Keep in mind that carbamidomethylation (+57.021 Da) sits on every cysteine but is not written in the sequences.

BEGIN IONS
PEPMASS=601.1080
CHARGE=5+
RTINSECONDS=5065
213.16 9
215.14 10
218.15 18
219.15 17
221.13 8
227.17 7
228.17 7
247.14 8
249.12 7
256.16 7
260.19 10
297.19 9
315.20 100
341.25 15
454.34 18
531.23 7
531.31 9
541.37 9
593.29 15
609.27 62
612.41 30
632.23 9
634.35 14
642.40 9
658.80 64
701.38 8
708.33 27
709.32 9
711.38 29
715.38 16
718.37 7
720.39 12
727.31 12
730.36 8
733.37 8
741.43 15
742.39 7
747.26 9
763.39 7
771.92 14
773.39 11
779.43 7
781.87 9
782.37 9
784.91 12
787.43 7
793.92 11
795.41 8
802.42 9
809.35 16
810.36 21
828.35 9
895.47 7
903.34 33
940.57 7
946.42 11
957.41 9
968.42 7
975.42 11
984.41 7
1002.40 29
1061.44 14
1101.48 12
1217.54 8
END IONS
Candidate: KVIISAPAKN(deam)EDATFVVGVN(deam)HTDYDPAK
ID confidence: fairly high, 90%
PTMs: deamidation on N10 and deamidation on N20
Elemental formula: C134H209N33O45
Mass error: -1.5 ppm
Cleavages seen: 16 of 27
Residues whose order the peaks leave open: K1-V2, P7-D12, A13-T14, G18-V19, T22-D23, Y24-D25, A27-K28
Annotation: y_3 at 315.20; y_12²⁺ at 658.80; y_11²⁺ at 609.27; b_6 at 612.41; b_14-H2O²⁺ at 711.38; y_13²⁺ at 708.33; b_4 at 454.34; y_2 at 218.15; internal FV-CO at 219.15; y_7 at 809.35; y_5 at 593.29; b_3 at 341.25; b_12²⁺ at 634.35; y_9 at 1061.44; b_15-H2O²⁺ at 784.91; b_14²⁺ at 720.39; y_8 at 946.42; b_15²⁺ at 793.92; y_14²⁺+i at 782.37; internal VI at 213.16; b_5 at 541.37; y_14²⁺ at 781.87; y_3-H2O at 297.19; internal TF-CO at 221.13; internal FV at 247.14; y_11 at 1217.54; internal II at 227.17; b_2 at 228.17; y_9²⁺ at 531.23; internal TF at 249.12; internal VVG at 256.16

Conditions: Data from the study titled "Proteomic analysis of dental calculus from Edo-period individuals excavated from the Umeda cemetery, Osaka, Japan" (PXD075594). Experimental condition: organism: Homo sapiens; material: dental calculus (archaeological). The digesting enzyme was trypsin. MS instrument: Q Exactive Plus | fragmentation: HCD.